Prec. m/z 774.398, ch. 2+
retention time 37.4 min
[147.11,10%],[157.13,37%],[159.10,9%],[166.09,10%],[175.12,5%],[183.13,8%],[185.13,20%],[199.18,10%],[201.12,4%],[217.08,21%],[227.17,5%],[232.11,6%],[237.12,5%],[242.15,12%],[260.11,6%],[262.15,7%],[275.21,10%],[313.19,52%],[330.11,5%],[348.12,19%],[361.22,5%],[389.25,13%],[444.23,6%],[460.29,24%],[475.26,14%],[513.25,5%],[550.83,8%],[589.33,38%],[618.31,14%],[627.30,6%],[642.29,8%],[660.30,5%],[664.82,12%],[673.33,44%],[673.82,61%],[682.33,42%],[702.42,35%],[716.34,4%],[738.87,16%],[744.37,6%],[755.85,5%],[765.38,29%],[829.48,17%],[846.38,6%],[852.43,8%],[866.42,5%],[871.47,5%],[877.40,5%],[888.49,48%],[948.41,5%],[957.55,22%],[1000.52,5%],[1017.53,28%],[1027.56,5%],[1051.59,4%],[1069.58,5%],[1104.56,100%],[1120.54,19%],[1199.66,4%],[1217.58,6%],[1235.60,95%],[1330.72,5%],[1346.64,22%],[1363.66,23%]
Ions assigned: y1 (147.11), a2 (157.13), b2 (185.13), int. SE (217.08), int. QM-CO (232.11), int. LQ (242.15), int. QM (260.11), y2 (275.21), b3 (313.19), int. MSE-H2O (330.11), int. MSE (348.12), y3 (389.25), b4 (444.23), y4 (460.29), b5-H2O (513.25), y5 (589.33), y10++ (618.31), b6-H2O (642.29), b6 (660.30), y11-H2O++ (673.33), y11-NH3++ (673.82), y11++ (682.33), y6 (702.42), y12++ (738.87), precursor-H2O++ (765.38), b7 (846.38), y7-NH3 (871.47), y7 (888.49), y8-NH3 (1000.52), y8 (1017.53), y9 (1104.56), y10-H2O (1217.58), y10 (1235.60), y11-NH3 (1346.64), y11 (1363.66)
Best candidate: ALQMSEWLEANKK 99%
Calculated mass: 1546.7814 Da | Bonds covered: 12 of 12 | Observed mass: 1546.781 Da | Order not fixed by the main ion series: none

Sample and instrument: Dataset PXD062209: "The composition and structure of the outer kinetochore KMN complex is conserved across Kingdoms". The sample was obtained from Arabidopsis thaliana. Arabidopsis cell cultures expressing GSrhino-tagged baits; GSrhino affinity pull-down, on-bead tryptic digestion; LC-MS/MS on Q Exactive; NSAF-based filtering against a control AP-MS dataset. Conditions of this sample: material: cell suspension culture; extract: GSrhino affinity purification, on-bead digest. Enzyme: trypsin. Instrument = Q Exactive.